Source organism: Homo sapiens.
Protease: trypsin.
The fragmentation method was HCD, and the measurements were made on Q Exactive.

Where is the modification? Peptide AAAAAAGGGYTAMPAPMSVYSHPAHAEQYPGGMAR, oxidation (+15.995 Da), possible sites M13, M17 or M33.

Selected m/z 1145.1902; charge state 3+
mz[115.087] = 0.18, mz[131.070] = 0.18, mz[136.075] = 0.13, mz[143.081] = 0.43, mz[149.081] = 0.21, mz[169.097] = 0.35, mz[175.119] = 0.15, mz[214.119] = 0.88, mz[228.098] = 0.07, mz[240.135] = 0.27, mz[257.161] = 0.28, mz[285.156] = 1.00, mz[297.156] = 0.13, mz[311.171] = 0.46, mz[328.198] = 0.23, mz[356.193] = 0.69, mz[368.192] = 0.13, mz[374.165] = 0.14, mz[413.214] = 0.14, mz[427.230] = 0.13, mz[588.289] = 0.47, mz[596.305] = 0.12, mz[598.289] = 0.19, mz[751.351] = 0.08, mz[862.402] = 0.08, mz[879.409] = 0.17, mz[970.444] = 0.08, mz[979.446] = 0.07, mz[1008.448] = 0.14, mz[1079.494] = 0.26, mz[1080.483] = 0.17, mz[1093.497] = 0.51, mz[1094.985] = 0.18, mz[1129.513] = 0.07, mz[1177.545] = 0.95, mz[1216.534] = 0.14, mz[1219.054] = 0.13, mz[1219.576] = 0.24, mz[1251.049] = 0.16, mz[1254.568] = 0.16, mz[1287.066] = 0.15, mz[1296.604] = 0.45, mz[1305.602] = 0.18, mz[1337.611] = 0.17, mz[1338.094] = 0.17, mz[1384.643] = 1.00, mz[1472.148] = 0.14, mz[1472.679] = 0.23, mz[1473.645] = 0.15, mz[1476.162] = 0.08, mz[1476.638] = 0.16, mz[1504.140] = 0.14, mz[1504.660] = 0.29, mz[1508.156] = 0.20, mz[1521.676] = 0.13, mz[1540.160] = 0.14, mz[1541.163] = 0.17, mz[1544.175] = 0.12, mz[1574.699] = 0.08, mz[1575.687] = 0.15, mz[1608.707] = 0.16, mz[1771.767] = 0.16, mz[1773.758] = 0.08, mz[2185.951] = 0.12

Modification at M13 explains b13+ at 1080.483, y20++ at 1093.497 and b14+ at 1177.545; modification at M17 does not. M13 fits y20++ at 1093.497, b14+ at 1177.545 and y13+ at 1384.643; the alternative, M33, fails to. The residue carrying it is M13: AAAAAAGGGYTAM[+15.9949]PAPMSVYSHPAHAEQYPGGMAR.

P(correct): 99%
Identified fragments: 115.087 (a2+), 136.075 (immonium Y), 143.081 (b2+), 169.097 (int PA), 175.119 (y1+), 214.119 (b3+), 257.161 (a4+), 285.156 (b4+), 328.198 (a5+), 356.193 (b5+), 427.230 (b6+), 588.289 (y6+), 598.289 (b9+), 751.351 (y7+), 862.402 (b11+), 879.409 (y8+), 970.444 (y18-H2O++), 979.446 (y18++), 1008.448 (y9+), 1079.494 (y10+), 1080.483 (b13+), 1093.497 (y20++), 1177.545 (b14+), 1216.534 (y11+), 1219.054 (y23-CH4SO++), 1251.049 (y23++), 1384.643 (y13+), 1472.148 (b30++), 1476.638 (b17+), 1504.140 (y29++), 1504.660 (y14-NH3+), 1521.676 (y14+), 1608.707 (y15+), 1771.767 (y16+), 2185.951 (y20+)